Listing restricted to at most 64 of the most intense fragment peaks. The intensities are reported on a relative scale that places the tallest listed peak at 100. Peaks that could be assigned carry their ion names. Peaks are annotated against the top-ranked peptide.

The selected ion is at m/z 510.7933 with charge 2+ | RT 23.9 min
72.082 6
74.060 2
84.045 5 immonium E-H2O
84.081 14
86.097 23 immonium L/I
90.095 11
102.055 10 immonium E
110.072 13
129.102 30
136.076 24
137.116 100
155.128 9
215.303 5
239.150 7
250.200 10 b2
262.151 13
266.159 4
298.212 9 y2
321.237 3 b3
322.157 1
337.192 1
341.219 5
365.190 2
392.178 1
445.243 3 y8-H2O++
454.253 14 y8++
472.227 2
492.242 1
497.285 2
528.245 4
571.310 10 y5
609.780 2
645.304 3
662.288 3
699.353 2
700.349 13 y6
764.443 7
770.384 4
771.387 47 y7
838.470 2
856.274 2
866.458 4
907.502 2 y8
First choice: LK(+8.01)AEGSEIR(+10.01) - near certain, 99%
Modified residues: a heavy SILAC label on K2 and a heavy SILAC label on R9
Elemental formula: C30[13C]12H75N7[15N]6O15
Monoisotopic mass: 1019.5730 Da
Organism: Mus musculus
Measured neutral mass: 1019.572 Da

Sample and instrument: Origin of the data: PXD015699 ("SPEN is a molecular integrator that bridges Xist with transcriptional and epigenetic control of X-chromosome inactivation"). The biological source of the sample is Mus musculus. Sample details: material: nuclear extract; extract: GFP-trap immunoprecipitate. Proteins were cut into peptides with trypsin. The mass spectrometer used was Q Exactive HF-X, with HCD as the fragmentation method.